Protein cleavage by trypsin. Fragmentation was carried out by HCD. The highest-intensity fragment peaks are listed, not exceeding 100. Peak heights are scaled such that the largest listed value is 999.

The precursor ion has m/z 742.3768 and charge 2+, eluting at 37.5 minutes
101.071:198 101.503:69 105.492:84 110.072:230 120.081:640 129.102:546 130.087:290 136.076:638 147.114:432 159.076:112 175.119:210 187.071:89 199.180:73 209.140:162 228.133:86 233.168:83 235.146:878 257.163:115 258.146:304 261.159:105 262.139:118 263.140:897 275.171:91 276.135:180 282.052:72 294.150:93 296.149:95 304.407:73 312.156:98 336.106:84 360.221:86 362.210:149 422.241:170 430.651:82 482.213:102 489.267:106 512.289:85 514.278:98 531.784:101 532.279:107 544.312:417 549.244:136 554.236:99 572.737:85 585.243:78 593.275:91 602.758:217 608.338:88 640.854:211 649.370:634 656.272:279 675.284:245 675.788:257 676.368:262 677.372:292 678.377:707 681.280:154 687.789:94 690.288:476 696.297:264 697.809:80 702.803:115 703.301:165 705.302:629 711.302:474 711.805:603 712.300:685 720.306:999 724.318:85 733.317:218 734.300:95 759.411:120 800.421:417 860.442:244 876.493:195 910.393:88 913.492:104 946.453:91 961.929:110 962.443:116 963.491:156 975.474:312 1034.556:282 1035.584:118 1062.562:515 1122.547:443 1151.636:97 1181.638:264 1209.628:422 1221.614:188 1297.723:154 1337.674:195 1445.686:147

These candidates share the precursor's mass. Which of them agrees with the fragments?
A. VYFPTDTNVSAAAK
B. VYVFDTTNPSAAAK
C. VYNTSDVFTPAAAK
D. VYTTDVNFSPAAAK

Selected: B, VYVFDTTNPSAAAK. Matches among the b and y ions: 4 for A, 10 for B, 4 for C and 5 for D.

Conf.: almost certain
Fragment ions: b2 (263.140) | a2 (235.146) | imm F (120.081) | imm Y (136.076) | y1-H2O (129.102) | y11 (1122.547) | y1 (147.114) | y6 (544.312) | y10 (975.474) | y1-NH3 (130.087) | y9 (860.442) | y12 (1221.614) | b3 (362.210) | y8 (759.411) | y4 (360.221)